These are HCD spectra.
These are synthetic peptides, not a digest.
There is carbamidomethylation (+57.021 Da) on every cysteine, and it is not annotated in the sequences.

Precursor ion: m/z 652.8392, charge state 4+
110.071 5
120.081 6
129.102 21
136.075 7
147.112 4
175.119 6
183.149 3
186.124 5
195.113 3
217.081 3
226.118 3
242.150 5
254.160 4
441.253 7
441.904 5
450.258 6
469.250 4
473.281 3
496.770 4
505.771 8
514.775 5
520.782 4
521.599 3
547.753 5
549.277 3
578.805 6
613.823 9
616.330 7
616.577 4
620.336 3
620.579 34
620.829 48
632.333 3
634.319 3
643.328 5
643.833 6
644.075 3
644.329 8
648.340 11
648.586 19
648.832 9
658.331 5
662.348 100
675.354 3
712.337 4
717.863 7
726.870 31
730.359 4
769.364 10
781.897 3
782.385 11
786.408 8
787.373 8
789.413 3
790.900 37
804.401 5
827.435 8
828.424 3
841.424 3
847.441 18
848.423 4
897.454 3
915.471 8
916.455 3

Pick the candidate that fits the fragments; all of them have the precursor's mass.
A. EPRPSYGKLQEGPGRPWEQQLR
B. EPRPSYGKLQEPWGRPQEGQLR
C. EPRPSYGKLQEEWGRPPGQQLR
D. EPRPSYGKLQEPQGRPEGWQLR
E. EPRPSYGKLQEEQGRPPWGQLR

B
Per candidate, the matched b and y ions number 12 for A, 16 for B, 12 for C, 13 for D and 13 for E.

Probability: 99%
Annotated peaks: 136.075 (Imm-Y), 175.119 (y1), 186.124 (internal-GK), 226.118 (internal-PQ), 242.150 (internal-LQ), 254.160 (internal-PR), 441.904 (y11+++), 473.281 (y4), 505.771 (b9-H2O++), 514.775 (b9++), 520.782 (y9++), 549.277 (b5-H2O), 578.805 (b10++), 613.823 (y10++), 620.579 (y21++++), 620.829 (y21++++ isotope), 634.319 (b11-H2O++), 643.328 (b11++), 643.833 (b11++ isotope), 644.329 (b11++ 2nd isotope), 648.340 (precursor-H2O++++), 648.586 (precursor-NH3++++), 648.832 (precursor-NH3++++ isotope), 658.331 (internal-PRPSYG), 662.348 (y11++), 712.337 (b6-H2O), 717.863 (y12-H2O++), 726.870 (y12++), 730.359 (b6), 769.364 (b7-H2O), 781.897 (y13-H2O++), 782.385 (y13-NH3++), 787.373 (b7), 790.900 (y13++), 804.401 (b14-H2O++), 827.435 (y7), 847.441 (y14++), 897.454 (b8-H2O), 915.471 (b8)